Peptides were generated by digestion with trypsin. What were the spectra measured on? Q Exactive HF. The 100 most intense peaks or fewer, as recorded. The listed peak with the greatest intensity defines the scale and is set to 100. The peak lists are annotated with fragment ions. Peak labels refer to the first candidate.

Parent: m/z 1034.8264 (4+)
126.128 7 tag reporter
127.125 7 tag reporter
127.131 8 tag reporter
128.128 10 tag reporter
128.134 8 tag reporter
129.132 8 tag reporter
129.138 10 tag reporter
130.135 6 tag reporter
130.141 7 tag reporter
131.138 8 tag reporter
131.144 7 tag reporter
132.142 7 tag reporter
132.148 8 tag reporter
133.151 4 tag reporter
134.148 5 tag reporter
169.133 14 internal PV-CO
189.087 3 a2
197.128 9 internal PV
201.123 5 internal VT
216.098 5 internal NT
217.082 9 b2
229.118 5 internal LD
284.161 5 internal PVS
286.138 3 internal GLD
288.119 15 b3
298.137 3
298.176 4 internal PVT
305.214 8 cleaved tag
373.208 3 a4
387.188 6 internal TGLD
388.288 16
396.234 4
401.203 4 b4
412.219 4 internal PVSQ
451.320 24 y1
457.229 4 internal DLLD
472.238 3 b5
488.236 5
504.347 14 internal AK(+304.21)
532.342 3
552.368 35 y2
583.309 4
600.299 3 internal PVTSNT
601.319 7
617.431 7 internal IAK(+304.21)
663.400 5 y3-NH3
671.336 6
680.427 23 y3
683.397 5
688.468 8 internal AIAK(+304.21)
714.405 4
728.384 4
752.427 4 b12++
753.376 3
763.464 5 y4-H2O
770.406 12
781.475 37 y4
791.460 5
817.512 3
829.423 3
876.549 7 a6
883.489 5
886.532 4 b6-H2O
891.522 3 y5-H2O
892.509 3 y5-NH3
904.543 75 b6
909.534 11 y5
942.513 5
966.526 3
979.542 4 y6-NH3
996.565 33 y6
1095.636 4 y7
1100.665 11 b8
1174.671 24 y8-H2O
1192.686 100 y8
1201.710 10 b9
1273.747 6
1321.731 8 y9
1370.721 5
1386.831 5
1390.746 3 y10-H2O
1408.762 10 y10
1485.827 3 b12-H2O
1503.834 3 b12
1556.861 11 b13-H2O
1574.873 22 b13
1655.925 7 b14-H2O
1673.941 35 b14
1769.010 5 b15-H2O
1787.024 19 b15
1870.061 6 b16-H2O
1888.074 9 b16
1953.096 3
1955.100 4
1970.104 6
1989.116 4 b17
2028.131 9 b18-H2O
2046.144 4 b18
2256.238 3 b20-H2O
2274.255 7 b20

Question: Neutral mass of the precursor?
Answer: 4135.276 Da, from (m/z − 1.00728) × 4.

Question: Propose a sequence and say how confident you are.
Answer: SEAIAK(+304.21)PVTSNTAVLTTGLDLLDLSEPVSQTQTK(+304.21), high, 99%